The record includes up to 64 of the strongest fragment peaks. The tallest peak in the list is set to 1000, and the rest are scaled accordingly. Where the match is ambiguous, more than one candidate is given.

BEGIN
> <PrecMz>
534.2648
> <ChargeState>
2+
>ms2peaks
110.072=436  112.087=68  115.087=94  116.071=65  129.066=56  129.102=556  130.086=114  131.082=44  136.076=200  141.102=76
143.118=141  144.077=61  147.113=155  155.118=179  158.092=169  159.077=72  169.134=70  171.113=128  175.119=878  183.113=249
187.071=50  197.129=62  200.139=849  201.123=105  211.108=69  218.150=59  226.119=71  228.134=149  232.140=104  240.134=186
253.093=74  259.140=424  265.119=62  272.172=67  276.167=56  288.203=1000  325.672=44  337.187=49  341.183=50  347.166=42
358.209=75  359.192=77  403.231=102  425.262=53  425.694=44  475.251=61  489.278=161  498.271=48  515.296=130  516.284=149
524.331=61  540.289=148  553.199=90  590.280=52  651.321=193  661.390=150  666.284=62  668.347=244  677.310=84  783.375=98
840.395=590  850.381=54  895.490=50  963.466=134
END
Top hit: NLGDQHDIR (near certain)
Formula: C43H70N16O16
Calculated mass: 1066.5156 Da
Precursor mass error: -0.5 ppm
Backbone bonds with an ion: 7 of 8
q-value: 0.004
Identified fragments: [(110.072, "immonium H"), (112.087, "immonium R-NH3"), (143.118, "int(LG-CO)"), (158.092, "y1-NH3"), (171.113, "int(LG)"), (175.119, "y1"), (200.139, "a2"), (211.108, "b2-NH3"), (228.134, "b2"), (253.093, "int(HD)"), (288.203, "y2"), (325.672, "y5-H2O 2+"), (403.231, "y3"), (540.289, "y4"), (651.321, "y5-NH3"), (668.347, "y5"), (783.375, "y6"), (840.395, "y7")]

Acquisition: The study covers Spodoptera frugiperda and Trichoplusia ni. Sample conditions: strain: Sf21; material: cells; extract: tryptic peptides, high pH reversed-phase prefractionated; method: MaxQuant Andromeda peak list, HCD FTMS. The digest was prepared with trypsin. Multiply charged fragments may be listed at their singly charged m/z, since the data were charge-deconvoluted.